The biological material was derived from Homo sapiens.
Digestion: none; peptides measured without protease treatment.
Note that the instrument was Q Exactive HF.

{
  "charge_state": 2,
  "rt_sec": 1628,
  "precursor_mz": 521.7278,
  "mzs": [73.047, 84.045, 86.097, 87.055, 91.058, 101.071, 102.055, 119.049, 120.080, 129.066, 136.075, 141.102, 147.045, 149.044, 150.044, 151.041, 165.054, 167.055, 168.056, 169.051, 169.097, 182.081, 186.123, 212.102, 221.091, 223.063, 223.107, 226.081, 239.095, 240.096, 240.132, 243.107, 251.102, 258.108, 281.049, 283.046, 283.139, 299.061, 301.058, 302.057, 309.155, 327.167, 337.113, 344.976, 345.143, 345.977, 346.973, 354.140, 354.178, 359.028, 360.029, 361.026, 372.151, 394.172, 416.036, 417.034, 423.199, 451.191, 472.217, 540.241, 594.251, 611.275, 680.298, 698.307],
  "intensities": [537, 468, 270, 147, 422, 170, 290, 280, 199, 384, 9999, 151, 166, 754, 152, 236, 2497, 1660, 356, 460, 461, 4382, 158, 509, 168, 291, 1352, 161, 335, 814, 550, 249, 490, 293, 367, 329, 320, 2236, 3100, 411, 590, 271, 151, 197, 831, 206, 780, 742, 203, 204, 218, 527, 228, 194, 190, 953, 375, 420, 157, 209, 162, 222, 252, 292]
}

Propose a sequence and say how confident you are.
EQNPAASYY
ID confidence: confident

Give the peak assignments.
E-H2O immonium 84.045, N immonium 87.055, Q immonium 101.071, a1 102.055, Y immonium 136.075, int(PA-CO) 141.102, int(PA) 169.097, y1 182.081, int(NP) 212.102, int(SY-CO) 223.107, b2-H2O 240.096, int(PAA) 240.132, int(QN) 243.107, int(SY) 251.102, b2 258.108, int(NPA) 283.139, int(PAAS) 327.167, y2 345.143, b3-H2O 354.140, int(NPAA) 354.178, b3 372.151, b4-H2O 451.191, b5 540.241, b6-NH3 594.251, b6 611.275, b7-H2O 680.298, b7 698.307

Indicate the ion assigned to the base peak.
That's Y immonium at m/z 136.075, in other words the immonium ion of tyrosine.

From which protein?
F-BAR domain only protein 2 (FCHO2, Q0JRZ9), residues 644 to 652.